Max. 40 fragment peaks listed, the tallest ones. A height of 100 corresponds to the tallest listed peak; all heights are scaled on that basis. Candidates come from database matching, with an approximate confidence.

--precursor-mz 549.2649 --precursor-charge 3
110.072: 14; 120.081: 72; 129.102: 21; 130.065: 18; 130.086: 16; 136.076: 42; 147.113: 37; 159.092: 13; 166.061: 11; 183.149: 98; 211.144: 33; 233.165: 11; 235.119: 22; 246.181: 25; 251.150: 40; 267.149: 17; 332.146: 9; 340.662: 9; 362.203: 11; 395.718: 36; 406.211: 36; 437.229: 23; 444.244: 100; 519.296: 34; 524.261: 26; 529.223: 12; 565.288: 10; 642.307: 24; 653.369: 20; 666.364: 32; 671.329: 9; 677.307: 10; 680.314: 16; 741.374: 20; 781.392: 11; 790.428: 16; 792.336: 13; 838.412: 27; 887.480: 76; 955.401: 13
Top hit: LHWQDQGDFLC[Carbamidomethyl]VK, probability 99%
Modified residues: carbamidomethylation on C11; Formula: C74H108N20O21S; Monoisotopic mass: 1644.7719 Da; Error: +0.6 ppm; Matched intensity: 41%; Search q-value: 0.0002; Measured neutral mass: 1644.773 Da
Annotation: 120.081 is imm F, 251.150 is b2, 147.113 is y1, 406.211 is y3, 519.296 is y4, 666.364 is y5, 838.412 is y7, 246.181 is y2, 437.229 is b3, 129.102 is y1-H2O, 130.086 is y1-NH3, 680.314 is b5, 110.072 is imm H, 159.092 is imm W, 781.392 is y6, 565.288 is b4, 332.146 is b5-NH3++, 340.662 is b5++

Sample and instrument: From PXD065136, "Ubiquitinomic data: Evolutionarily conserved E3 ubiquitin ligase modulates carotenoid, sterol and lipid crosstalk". The biological material was derived from Phaffia rhodozyma. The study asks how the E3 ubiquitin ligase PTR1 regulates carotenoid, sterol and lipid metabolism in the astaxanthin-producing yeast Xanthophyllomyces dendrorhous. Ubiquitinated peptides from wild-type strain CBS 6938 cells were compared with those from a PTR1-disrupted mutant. The sample: strain: CBS 6938; genotype: wild type; material: cells; time: 12 h culture; extract: K-ε-GG ubiquitin remnant peptide enrichment. The protein sample was treated with trypsin for digestion. Which instrument and fragmentation? Q Exactive HF-X and HCD.